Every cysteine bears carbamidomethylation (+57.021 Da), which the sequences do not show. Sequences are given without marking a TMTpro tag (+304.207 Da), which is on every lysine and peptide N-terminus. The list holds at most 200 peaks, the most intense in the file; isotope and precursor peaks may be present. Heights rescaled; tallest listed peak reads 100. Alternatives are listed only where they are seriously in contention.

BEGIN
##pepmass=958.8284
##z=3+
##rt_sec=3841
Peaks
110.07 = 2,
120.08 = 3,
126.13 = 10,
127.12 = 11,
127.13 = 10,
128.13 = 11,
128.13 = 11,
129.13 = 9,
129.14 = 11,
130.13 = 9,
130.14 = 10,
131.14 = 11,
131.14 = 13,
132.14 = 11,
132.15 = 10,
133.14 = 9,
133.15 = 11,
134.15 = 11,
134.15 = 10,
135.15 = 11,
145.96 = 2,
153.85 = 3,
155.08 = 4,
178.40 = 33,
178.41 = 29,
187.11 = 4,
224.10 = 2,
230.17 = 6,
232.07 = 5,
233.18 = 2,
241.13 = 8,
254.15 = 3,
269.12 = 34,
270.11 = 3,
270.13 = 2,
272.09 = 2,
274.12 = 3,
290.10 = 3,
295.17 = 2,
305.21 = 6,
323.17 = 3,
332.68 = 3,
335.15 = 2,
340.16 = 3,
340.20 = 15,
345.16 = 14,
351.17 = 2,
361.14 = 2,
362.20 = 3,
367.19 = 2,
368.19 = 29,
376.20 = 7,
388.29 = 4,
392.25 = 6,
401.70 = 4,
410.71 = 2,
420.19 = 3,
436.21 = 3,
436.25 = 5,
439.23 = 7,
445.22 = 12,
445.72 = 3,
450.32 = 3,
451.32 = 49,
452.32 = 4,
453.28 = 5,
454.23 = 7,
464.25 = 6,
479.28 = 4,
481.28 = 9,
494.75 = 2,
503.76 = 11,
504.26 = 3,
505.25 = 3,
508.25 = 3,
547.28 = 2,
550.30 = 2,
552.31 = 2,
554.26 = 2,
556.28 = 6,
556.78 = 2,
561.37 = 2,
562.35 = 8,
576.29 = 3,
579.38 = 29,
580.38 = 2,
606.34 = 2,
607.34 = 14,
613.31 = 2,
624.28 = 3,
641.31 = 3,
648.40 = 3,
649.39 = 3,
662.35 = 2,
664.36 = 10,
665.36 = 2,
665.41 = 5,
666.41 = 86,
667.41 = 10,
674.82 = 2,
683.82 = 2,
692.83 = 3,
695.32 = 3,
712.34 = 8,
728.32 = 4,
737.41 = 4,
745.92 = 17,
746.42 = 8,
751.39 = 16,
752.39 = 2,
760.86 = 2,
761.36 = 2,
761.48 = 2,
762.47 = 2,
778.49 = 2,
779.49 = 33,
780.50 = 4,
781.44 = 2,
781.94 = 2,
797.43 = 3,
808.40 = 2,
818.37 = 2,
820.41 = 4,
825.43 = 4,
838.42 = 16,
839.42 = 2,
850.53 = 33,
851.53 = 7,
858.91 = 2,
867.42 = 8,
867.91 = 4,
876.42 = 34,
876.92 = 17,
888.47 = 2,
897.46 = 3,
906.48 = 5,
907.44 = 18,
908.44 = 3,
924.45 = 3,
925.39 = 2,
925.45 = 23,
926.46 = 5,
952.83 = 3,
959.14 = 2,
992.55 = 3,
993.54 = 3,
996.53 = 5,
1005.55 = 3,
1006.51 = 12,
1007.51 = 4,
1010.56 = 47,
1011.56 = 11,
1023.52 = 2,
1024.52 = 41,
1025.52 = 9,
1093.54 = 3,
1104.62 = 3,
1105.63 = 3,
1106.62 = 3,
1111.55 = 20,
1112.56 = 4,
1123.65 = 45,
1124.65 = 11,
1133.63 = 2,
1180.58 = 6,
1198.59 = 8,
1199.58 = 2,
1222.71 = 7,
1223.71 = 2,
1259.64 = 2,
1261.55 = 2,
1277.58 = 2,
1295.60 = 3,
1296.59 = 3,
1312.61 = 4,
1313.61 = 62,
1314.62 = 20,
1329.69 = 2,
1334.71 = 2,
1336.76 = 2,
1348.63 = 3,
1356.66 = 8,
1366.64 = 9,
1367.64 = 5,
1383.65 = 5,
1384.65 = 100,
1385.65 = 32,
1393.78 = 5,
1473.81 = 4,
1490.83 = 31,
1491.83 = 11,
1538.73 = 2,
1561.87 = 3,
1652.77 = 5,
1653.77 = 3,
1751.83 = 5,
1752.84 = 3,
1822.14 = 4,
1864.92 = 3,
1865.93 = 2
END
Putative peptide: SSQGSSSVSSDAPGNVLCALSQK
Confidence: firm
Competing matches: nothing close
PTMs: only the fixed ones; Molecular formula: C106[13C]14H202N30[15N]4O44S; Share of listed intensity explained: 76%; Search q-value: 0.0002; Protein's organism: Homo sapiens; Precursor neutral mass: 2873.463 Da; Order taken from the database: none
Fragment ions: y(1) (451.32) | y(2) (579.38) | y(3) (666.41) | y(4) (779.49) | y(5) (850.53) | y(6) (1010.56) | y(7) (1123.65) | y(8) (1222.71) | y(9) (1336.76) | y(10) (1393.78) | y(11) (1490.83) | y(11)^2 (745.92) | y(12) (1561.87) | y(12)^2 (781.44) | b(1) (392.25) | b(2) (479.28) | b(3) (607.34) | b(4) (664.36) | b(5) (751.39) | b(6) (838.42) | b(7) (925.45) | b(8) (1024.52) | b(9) (1111.55) | b(10) (1198.59) | b(11) (1313.61) | b(12) (1384.65) | b(14) (1538.73) | b(15) (1652.77) | b(16) (1751.83) | b(17) (1864.92) | y(2)-18 (561.37) | y(2)-17 (562.35) | y(3)-18 (648.40) | y(3)-17 (649.39) | y(4)-18 (761.48) | y(4)-17 (762.47) | y(6)-18 (992.55) | y(6)-17 (993.54) | y(7)-17 (1106.62) | y(11)-17 (1473.81) | y(11)-17^2 (737.41) | b(6)-18 (820.41) | b(7)-18 (907.44) | b(8)-18 (1006.51) | b(9)-18 (1093.54) | b(10)-18 (1180.58) | b(11)-18 (1295.60) | b(12)-18 (1366.64) | a(7) (897.46) | a(8) (996.53) | a(12) (1356.66) | p-18^3 (952.83) | int(PG) (155.08) | int(SV) (187.11) | int(CA) (232.07) | int(PGN) (269.12) | int(SSD-18) (272.09) | int(LC) (274.12) | int(SSD) (290.10) | int(APGN) (340.16) | int(LCA) (345.16) | int(SSDA) (361.14) | int(PGNV) (368.19) | int(PGNVL) (481.28) | int(PGNVLC) (641.31) | intact tag (305.21) | reporter (126.13) | reporter (127.12) | reporter (127.13) | reporter (128.13) | reporter (128.13) | reporter (129.13) | reporter (129.14) | reporter (130.13) | reporter (130.14) | reporter (131.14) | reporter (131.14) | reporter (132.14) | reporter (132.15) | reporter (133.14) | reporter (133.15) | reporter (134.15) | reporter (134.15) | reporter (135.15) | int(PGN)+i (270.13) | y(1)+i (452.32) | y(2)+i (580.38) | b(4)+i (665.36) | y(3)+i (667.41) | y(11)^2+i (746.42) | b(5)+i (752.39) | y(4)+i (780.50) | y(12)^2+i (781.94) | b(6)+i (839.42) | y(5)+i (851.53) | b(7)-18+i (908.44) | b(7)+i (926.46) | b(8)-18+i (1007.51) | y(6)+i (1011.56) | b(8)+i (1025.52) | b(9)+i (1112.56) | y(7)+i (1124.65) | b(10)+i (1199.58) | y(8)+i (1223.71) | b(11)+i (1314.62) | b(12)-18+i (1367.64) | b(12)+i (1385.65) | y(11)+i (1491.83) | b(15)+i (1653.77) | b(16)+i (1752.84) | b(17)+i (1865.93)

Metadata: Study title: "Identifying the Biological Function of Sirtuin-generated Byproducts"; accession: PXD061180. The sample was prepared from Homo sapiens. Sample conditions: strain: HCT116; material: cell lysate; extract: soluble fraction after 48-58 °C heat gradient; multiplexed treatments: water control, O-acetyl-ADP-ribose, ADP-ribose, nicotinamide, NAD, AMP (1 mM each). Proteins were subjected to digestion with trypsin. The measurements used Orbitrap Fusion Lumos as the mass spectrometer and HCD for fragmentation.